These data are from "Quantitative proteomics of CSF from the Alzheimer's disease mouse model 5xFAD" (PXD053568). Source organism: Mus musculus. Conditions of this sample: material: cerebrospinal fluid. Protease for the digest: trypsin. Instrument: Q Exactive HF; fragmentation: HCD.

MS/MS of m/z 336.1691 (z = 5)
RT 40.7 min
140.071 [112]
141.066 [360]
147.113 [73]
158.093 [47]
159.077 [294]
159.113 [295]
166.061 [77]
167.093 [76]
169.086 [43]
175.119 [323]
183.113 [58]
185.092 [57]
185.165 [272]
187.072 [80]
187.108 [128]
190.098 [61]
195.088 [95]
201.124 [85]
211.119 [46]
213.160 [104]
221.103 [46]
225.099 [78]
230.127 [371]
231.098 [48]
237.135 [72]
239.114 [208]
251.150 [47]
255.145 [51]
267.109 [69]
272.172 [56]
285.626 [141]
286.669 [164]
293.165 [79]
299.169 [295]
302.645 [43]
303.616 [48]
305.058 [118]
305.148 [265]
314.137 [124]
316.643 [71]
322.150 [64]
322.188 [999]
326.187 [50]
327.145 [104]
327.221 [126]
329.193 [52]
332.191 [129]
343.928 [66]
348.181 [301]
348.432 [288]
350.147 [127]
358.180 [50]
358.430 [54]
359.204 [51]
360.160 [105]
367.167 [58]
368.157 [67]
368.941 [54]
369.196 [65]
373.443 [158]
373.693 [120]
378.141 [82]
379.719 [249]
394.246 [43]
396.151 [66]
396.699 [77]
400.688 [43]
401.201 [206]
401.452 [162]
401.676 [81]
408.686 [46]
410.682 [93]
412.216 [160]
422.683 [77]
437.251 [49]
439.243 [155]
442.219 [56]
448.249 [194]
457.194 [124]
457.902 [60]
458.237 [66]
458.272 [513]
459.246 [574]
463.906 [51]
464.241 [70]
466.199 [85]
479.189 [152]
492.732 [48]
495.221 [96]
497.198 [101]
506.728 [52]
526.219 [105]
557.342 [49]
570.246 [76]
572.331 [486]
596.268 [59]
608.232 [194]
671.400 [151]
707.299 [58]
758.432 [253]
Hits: {"GETHEEVHSVLHFR": "99%"}
PTMs: none
Molecular formula: C73H109N23O23
Error: +1.5 ppm
Matched intensity: 41%
Bond coverage: 10 of 13
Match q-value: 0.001
Organism: Mus musculus
Residues the ladder does not order: G1-E2, H4-E6
Fragment ions:
y1	175.12
y2	322.19
y3	459.25
y3^2	230.13
y4	572.33
y4^2	286.67
y5	671.40
y6	758.43
y6^2	379.72
y7^2	448.25
y7^3	299.17
y8^3	332.19
y11^3	463.91
b2	187.07
y1-NH3	158.09
y3-NH3	442.22
y7-H2O^2	439.24
a2	159.08
ETH-H2O internal	350.15
ETH internal	368.16
HEE-H2O internal	378.14
HEE internal	396.15
HSVL internal	437.25
HEEV internal	495.22
ETHE internal	497.20
y11^3 iso1	464.24